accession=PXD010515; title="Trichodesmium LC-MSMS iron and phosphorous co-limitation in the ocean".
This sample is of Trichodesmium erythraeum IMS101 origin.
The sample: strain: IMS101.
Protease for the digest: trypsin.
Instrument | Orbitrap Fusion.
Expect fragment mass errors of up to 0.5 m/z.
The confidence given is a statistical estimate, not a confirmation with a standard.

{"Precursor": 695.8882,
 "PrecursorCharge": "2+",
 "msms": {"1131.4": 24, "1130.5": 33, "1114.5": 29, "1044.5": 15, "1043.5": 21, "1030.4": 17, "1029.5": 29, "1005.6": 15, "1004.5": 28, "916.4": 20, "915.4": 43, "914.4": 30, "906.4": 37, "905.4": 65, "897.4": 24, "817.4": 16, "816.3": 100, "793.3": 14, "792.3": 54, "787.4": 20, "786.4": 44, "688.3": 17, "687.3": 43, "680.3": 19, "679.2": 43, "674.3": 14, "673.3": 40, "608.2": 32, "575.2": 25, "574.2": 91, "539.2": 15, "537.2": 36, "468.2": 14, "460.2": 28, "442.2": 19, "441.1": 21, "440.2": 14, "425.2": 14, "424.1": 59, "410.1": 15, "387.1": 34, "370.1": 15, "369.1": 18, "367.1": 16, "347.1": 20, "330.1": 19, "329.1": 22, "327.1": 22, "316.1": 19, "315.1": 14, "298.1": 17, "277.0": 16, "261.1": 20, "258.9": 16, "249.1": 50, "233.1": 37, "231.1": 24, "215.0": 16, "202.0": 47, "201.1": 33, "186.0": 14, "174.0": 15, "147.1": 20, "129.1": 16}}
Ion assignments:
m/z 905.4: y(9)+
m/z 424.1: y(4)+
m/z 792.3: y(8)+
m/z 202.0: b(2)+
m/z 679.2: y(7)+
m/z 906.4: y(9)+ M+1
m/z 537.2: y(5)+
m/z 387.1: b(4)+
m/z 608.2: y(6)+
m/z 1004.5: y(10)+
m/z 147.1: y(1)+
m/z 316.1: b(3)+
m/z 680.3: y(7)+ M+1
m/z 369.1: b(4)-H2O+
m/z 298.1: b(3)-H2O+
m/z 129.1: y(1)-H2O+
m/z 367.1: y(3)+
m/z 1005.6: y(10)+ M+1
m/z 174.0: a(2)+
m/z 793.3: y(8)+ M+1
m/z 425.2: y(4)+ M+1
Proposed peptide: NSNAVLLAAIGGYK
Certainty: confident, 99%
Modifications: none
Molecular formula: C62H103N17O19
Theoretical neutral mass: 1389.7616 Da
Mass error: +0.2 ppm
Matched intensity: 35%
Cleavages seen: 11 of 13
Taxon: Trichodesmium erythraeum
Order not fixed by the main ion series: N1-S2, G12-Y13